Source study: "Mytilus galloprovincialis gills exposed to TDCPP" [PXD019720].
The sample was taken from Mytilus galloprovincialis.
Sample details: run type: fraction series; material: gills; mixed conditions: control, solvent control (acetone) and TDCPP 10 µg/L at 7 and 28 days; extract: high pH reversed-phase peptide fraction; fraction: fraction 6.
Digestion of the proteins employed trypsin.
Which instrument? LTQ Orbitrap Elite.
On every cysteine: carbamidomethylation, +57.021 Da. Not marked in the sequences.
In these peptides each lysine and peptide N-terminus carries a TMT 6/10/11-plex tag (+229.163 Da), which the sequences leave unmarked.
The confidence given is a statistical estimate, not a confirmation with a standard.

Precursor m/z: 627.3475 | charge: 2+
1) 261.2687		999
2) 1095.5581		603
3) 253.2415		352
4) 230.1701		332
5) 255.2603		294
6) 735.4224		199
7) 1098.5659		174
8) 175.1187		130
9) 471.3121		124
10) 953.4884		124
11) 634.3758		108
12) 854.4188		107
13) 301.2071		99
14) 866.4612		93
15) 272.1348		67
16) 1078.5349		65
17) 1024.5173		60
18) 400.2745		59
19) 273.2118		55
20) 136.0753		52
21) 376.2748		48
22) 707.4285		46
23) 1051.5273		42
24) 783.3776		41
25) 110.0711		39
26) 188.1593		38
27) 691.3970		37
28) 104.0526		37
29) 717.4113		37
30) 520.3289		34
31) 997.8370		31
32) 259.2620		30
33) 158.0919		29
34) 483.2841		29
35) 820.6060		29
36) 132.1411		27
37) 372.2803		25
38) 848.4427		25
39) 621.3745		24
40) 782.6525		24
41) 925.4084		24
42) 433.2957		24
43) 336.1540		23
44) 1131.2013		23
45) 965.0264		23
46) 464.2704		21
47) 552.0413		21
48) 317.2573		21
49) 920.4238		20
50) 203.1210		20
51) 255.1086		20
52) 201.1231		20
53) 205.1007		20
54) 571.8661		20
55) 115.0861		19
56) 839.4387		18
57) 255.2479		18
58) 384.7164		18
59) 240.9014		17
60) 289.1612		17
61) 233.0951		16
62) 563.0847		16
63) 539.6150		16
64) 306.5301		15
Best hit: AVAYTMVNR
Match probability: 99%
PTMs: only the fixed ones | Chemical formula: C52[13C]4H93N14[15N]O15S | Theoretical neutral mass: 1252.6801 Da | Precursor error: +0.3 ppm | Backbone bonds with an ion: 8 of 8 | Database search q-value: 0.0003 | Measured neutral mass: 1252.680 Da | Stretches of unproven order: none
Annotation:
| m/z | ion |
|---|---|
| 175.1187 | y1 |
| 289.1612 | y2 |
| 783.3776 | y6 |
| 854.4188 | y7 |
| 953.4884 | y8 |
| 301.2071 | b1 |
| 400.2745 | b2 |
| 471.3121 | b3 |
| 634.3758 | b4 |
| 735.4224 | b5 |
| 866.4612 | b6 |
| 158.0919 | y1-NH3 |
| 272.1348 | y2-NH3 |
| 717.4113 | b5-H2O |
| 273.2118 | a1 |
| 372.2803 | a2 |
| 707.4285 | a5 |
| 336.1540 | internal-AYT |
| 104.0526 | immonium M |
| 136.0753 | immonium Y |
| 230.1701 | cleaved tag |